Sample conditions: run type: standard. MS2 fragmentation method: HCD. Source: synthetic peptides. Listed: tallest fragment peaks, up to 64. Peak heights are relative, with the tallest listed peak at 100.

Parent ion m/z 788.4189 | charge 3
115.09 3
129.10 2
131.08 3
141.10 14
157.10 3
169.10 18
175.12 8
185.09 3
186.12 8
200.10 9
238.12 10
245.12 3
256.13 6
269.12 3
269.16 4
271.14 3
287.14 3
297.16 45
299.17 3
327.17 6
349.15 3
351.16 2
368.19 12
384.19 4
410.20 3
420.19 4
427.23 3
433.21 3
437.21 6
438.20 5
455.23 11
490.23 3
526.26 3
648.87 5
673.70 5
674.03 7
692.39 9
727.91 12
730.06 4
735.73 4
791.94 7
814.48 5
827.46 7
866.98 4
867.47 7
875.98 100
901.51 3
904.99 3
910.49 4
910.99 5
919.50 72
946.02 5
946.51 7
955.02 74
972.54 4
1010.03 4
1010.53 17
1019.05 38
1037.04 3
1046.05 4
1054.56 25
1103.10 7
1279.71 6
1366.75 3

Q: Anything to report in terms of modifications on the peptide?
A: Nope.

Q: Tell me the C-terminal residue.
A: Residue: arginine (R).

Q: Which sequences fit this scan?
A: ASPAQASPAQASPARASPALASLSR, probability 99%

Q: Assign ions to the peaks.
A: 131.08 is a2+, 141.10 is internal PA-CO, 157.10 is internal SP-CO, 169.10 is internal PA, 175.12 is y1+, 185.09 is internal SP, 200.10 is internal AQ, 238.12 is b3-H2O+, 245.12 is y2-NH3+, 256.13 is b3+, 269.12 is internal QAS-H2O, 271.14 is internal AQA, 287.14 is internal QAS, 297.16 is internal PAQ, 299.17 is a4+, 327.17 is b4+, 368.19 is internal PAQA, 384.19 is internal SPAQ, 427.23 is a5+, 437.21 is b5-H2O+, 438.20 is b5-NH3+, 455.23 is b5+, 526.26 is b6+, 648.87 is y13++, 692.39 is y14++, 727.91 is y15++, 735.73 is y23+++, 791.94 is y16++, 814.48 is y8+, 827.46 is y17++, 866.98 is y18-H2O++, 867.47 is y18-NH3++, 875.98 is y18++, 901.51 is y9+, 910.49 is y19-H2O++, 910.99 is y19-NH3++, 919.50 is y19++, 946.02 is y20-H2O++, 946.51 is y20-NH3++, 955.02 is y20++, 972.54 is y10+, 1010.03 is y21-H2O++, 1010.53 is y21-NH3++, 1019.05 is y21++, 1046.05 is y22-NH3++, 1054.56 is y22++, 1103.10 is y23++, 1279.71 is y13-NH3+, 1366.75 is y14-NH3+